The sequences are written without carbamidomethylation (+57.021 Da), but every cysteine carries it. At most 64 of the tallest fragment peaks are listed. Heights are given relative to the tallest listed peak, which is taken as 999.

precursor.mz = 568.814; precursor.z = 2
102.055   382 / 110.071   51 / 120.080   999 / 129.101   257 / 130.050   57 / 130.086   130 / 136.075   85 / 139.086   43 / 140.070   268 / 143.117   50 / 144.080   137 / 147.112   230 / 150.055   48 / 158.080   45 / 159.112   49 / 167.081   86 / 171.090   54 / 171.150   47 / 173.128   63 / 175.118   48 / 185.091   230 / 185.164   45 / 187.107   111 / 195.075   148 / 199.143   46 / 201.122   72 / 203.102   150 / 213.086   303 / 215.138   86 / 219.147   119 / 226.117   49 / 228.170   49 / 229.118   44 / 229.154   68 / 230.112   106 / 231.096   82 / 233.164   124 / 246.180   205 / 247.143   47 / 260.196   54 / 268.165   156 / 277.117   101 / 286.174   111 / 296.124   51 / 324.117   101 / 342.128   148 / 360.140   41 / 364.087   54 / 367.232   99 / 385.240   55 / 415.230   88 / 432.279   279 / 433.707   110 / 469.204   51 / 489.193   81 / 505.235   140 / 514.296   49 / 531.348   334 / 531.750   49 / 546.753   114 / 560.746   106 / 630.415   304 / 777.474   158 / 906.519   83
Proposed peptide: ETEFVVSVVK
Certainty: 99%
Modifications: none
Calculated mass: 1135.6125 Da
Share of listed intensity explained: 61%
Cleavages seen: 7 of 9
Residues whose order the peaks leave open: E1-T2, S7-V8
Peaks accounted for:
  102.06 a1
  120.08 F immonium
  129.10 y1-H2O
  130.09 y1-NH3
  147.11 y1
  159.11 internal-VS-CO
  171.15 internal-VV-CO
  187.11 internal-VS
  199.14 internal-VV
  203.10 a2
  213.09 b2-H2O
  219.15 internal-FV-CO
  228.17 y2-H2O
  229.15 y2-NH3
  231.10 b2
  246.18 y2
  247.14 internal-FV
  268.17 internal-VVS-H2O
  277.12 internal-EF
  286.17 internal-VVS
  342.13 b3-H2O
  360.14 b3
  385.24 internal-VVSV
  432.28 y4
  489.19 b4-H2O
  531.35 y5
  630.42 y6
  906.52 y8

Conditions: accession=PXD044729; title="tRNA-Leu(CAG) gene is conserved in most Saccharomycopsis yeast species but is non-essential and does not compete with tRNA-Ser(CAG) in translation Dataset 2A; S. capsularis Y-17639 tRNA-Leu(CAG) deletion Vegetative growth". Source organism: Saccharomycopsis capsularis. Proteins were digested with trypsin. Acquisition was done on Q Exactive. Multiply charged fragments may be listed at their singly charged m/z, since the data were charge-deconvoluted.